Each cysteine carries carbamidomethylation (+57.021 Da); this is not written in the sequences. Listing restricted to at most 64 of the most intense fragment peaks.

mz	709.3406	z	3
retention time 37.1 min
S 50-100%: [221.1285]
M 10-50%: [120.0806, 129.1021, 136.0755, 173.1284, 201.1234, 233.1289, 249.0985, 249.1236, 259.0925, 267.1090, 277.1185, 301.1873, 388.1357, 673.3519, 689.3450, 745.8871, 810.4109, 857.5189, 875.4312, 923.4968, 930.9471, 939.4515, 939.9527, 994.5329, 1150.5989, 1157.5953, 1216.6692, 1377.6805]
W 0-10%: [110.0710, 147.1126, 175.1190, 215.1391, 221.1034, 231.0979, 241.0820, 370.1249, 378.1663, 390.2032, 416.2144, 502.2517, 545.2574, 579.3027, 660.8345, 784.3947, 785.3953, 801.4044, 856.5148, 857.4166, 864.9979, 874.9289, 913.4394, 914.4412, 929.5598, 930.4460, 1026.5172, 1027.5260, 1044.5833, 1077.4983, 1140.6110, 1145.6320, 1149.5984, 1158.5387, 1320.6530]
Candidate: TFEEEIGYYALHKEDGPK
Match confidence: 0.99
Modifications: none
Formula: C97H140N22O32
Error: -0.2 ppm
Intensity explained: 69%
Protein: 3-oxoacyl-[acyl-carrier-protein] synthase 2 (fabF, A0A2D3LI89)
Location: 114-131
Residues whose order the peaks leave open: T1-F2, G16-P17
Peak assignments: {"110.0710": "imm(H)", "120.0806": "imm(F)", "129.1021": "y1-18", "136.0755": "imm(Y)", "147.1126": "y1", "221.1285": "a2", "231.0979": "int. EE-28", "241.0820": "int. EE-18", "249.1236": "b2", "259.0925": "int. EE", "277.1185": "int. FE", "301.1873": "y3", "370.1249": "int. EEE-18", "378.1663": "b3", "388.1357": "int. EEE", "416.2144": "y4", "545.2574": "y5", "579.3027": "y10(2+)", "660.8345": "y11(2+)", "673.3519": "y6", "689.3450": "y12(2+)", "745.8871": "y13(2+)", "801.4044": "y14-18(2+)", "810.4109": "y7", "874.9289": "y15(2+)", "875.4312": "y15(2+) iso1", "923.4968": "y8", "930.4460": "y16-18(2+)", "930.9471": "y16-18(2+) iso1", "939.4515": "y16(2+)", "939.9527": "y16(2+) iso1", "994.5329": "y9", "1157.5953": "y10", "1320.6530": "y11", "1377.6805": "y12"}

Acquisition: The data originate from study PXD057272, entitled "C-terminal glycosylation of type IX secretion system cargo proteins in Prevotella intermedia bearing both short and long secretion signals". Origin (species): Prevotella intermedia ATCC 25611 = DSM 20706. Sample conditions: strain: ATCC 25611; medium: brain-heart infusion and tryptic soy broth with hemin, vitamin K and cysteine; time: 24 h growth. Digestion enzyme: trypsin. Instrument of acquisition: Orbitrap Fusion Lumos.